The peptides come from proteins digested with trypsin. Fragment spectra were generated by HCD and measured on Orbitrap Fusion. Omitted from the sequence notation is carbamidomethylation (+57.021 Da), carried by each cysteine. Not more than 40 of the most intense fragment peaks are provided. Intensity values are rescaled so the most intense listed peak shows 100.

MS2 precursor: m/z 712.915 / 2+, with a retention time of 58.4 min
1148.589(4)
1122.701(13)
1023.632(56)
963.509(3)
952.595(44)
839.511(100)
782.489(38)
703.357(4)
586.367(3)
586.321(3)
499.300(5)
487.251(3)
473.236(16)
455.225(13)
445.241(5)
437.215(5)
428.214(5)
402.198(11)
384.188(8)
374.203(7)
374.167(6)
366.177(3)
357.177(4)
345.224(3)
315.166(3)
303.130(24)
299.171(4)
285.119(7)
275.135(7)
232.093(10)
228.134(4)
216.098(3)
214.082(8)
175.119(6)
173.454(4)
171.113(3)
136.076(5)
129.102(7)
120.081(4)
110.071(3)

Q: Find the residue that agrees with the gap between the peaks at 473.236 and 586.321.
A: They sit 113.085 apart, and that matches leucine or isoleucine (L/I) (residue mass 113.084).

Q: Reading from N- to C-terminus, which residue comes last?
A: Arginine, written R.

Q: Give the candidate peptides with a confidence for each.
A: SSGAVAIGPVLQGLR (99%)

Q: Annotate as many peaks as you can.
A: 171.113: internal AV, 175.119: y1, 214.082: b3-H2O, 216.098: internal SGA, 228.134: internal GAV, 232.093: b3, 275.135: a4, 285.119: b4-H2O, 299.171: internal LQG, 303.130: b4, 315.166: internal SGAV, 345.224: y3, 374.203: a5, 384.188: b5-H2O, 402.198: b5, 445.241: a6, 455.225: b6-H2O, 473.236: b6, 586.321: b7, 586.367: y5, 782.489: y7, 839.511: y8, 952.595: y9, 1023.632: y10, 1122.701: y11

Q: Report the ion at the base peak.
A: The peak at m/z 839.511 comes from y8, that is, the last 8 residues (GPVLQGLR), charge 1+.

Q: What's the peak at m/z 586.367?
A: For m/z 586.367, the assignment is y5: the last 5 residues (LQGLR), charge 1+.

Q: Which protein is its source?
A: Phosphate acetyltransferase (pta, A0AA86DY27, Sulfurospirillum multivorans), residues 654 to 668.